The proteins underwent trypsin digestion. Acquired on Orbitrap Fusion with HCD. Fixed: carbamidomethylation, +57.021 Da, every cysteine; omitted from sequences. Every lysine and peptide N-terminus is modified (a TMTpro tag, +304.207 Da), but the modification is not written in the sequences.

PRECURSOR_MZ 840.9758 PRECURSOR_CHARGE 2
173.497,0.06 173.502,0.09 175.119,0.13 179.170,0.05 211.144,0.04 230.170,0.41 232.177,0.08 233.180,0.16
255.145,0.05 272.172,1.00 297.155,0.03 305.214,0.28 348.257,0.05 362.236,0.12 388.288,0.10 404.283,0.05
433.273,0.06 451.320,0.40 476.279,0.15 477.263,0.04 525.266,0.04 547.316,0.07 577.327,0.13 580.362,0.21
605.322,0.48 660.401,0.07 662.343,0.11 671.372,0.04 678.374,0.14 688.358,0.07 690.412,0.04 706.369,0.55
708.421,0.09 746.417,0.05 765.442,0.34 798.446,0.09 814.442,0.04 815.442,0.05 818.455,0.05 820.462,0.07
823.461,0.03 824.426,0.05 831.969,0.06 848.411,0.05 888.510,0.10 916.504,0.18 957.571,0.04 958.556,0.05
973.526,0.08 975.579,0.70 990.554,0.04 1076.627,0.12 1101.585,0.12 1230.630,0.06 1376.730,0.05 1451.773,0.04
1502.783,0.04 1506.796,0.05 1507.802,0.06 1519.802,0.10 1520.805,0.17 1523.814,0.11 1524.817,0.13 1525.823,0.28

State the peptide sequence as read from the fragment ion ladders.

The precursor's neutral mass is 1679.937 Da, given m/z 840.9758 and charge 2+.

y ladder, read from the C-terminal end, beginning with water plus a proton (19.018):
y1 451.320: +432.302 = K(+304.21)
y2 580.362: +129.042 = E
y3 708.421: +128.059 = Q
y4 765.442: +57.021 = G
y6 975.579: +210.137 = tentatively L/I + P, order unknown
y7 1076.627: +101.048 = T
Mass difference, last y ion to MH+: 604.32 = tentatively H + Y, or N + W, after taking off the terminal +304.21, order unknown

b ladder, read from the N-terminal end, beginning with a proton (1.007):
b1 362.236: +361.229 = G with the terminal +304.21
b2 476.279: +114.043 = N
b3 605.322: +129.043 = E
b4 706.369: +101.047 = T
b6 916.504: +210.135 = tentatively L/I + P, order unknown
b7 973.526: +57.022 = G
b8 1101.585: +128.059 = Q
b9 1230.630: +129.045 = E
MH+ less water exceeds the last b ion by 432.30, corresponding to K(+304.21)

Sequence with mass gaps: GNET[gap 210.135]GQEK.

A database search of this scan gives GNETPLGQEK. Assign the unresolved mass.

PL weighs 210.137, for the gap of 210.135.
Peptide mass: 1679.934 Da (calculated).

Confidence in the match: 99%
Peaks accounted for:
ion	m/z
int(PL)	211.144
tag ion	305.214
b1	362.236
y1	451.320
b2	476.279
int(PLGQE)	525.266
a3	577.327
y2	580.362
b3	605.322
a4	678.374
b4-H2O	688.358
y3-H2O	690.412
b4	706.369
y3	708.421
y4	765.442
prec-H2O 2+	831.969
a6	888.510
b6	916.504
y6-H2O	957.571
y6-NH3	958.556
b7	973.526
y6	975.579
y7	1076.627
b8	1101.585
b9	1230.630